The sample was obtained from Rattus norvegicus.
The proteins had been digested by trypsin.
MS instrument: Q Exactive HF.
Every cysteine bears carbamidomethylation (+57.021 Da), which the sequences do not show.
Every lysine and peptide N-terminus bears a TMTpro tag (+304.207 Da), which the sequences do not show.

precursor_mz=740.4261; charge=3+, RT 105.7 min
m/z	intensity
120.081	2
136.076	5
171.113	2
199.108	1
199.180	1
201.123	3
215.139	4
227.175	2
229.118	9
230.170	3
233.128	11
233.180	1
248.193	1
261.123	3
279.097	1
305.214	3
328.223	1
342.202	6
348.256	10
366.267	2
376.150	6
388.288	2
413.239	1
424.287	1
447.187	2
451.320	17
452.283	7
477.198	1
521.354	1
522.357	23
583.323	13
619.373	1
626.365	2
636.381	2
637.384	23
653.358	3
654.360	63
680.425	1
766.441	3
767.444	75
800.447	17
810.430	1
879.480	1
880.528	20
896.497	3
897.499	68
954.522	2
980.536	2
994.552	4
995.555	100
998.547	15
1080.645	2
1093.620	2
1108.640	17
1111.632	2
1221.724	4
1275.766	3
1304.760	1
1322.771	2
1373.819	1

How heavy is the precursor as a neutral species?
Multiplying (m/z − 1.00728) by 3 gives a neutral mass of 2218.256 Da.

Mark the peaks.
451.32  y1 +K
522.36  y2 +A
637.38  y3 +D
800.45  y4 +Y
897.50  y5 +P
998.55  y6 +T
1111.63  y7 +L
452.28  b1 +F
583.32  b2 +M
654.36  b3 +A
767.44  b4 +I
880.53  b5 +I
995.56  b6 +D
1108.64  b7 +I
1221.72  b8 +L
1322.77  b9 +T
619.37  y3-H2O
879.48  y5-H2O
980.54  y6-H2O
1093.62  y7-H2O
1304.76  b9-H2O
424.29  a1
626.37  a3
1080.65  a7
171.11  int. TP-CO
199.11  int. TP
199.18  int. II-CO
201.12  int. ID-CO
215.14  int. LT
227.18  int. II
229.12  int. ID
233.13  int. PY-CO
261.12  int. PY
279.10  int. YD
328.22  int. ILT
342.20  int. IID
376.15  int. PYD
413.24  int. AIID
447.19  int. PYDA
477.20  int. TPYD
120.08  F immonium
136.08  Y immonium
305.21  tag ion

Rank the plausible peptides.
{"FMAIIDILTPYDAK": 0.99}

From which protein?
Phosphatidylinositol 5-phosphate 4-kinase type-2 beta (Pip4k2b, O88377), residues 364 to 377.

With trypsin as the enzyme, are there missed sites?
No missed sites.